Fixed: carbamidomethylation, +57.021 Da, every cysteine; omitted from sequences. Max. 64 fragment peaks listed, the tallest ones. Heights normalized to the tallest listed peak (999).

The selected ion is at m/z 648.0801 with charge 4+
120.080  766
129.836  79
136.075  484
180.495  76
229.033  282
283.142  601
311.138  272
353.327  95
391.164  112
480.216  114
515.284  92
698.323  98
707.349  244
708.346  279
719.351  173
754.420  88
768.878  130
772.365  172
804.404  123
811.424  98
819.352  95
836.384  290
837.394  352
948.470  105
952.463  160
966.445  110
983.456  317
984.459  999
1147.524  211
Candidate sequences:
  KSGEIPCPLAVEAFAAHLSYICR [high]
Modifications: only the fixed ones; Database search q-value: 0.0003; Organism: Homo sapiens; Observed mass: 2588.291 Da; Order not fixed by the main ion series: K1-I5, P6-C7, P8-L9, E12-A16, S19-R23
Fragment annotation: 120.080 immonium F; 136.075 immonium Y; 719.351 y12^2; 772.365 b7; 768.878 y13^2; 804.404 y14^2; 948.470 y7; 811.424 y6; 698.323 y5; 515.284 b5

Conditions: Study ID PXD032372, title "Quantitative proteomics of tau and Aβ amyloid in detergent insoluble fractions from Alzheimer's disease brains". Derived from Homo sapiens. Recorded for this sample: material: frontal cortex; clinical group: Alzheimer's disease. Proteolytic enzyme: trypsin. Fragmentation was carried out by HCD, with Orbitrap Eclipse as the instrument.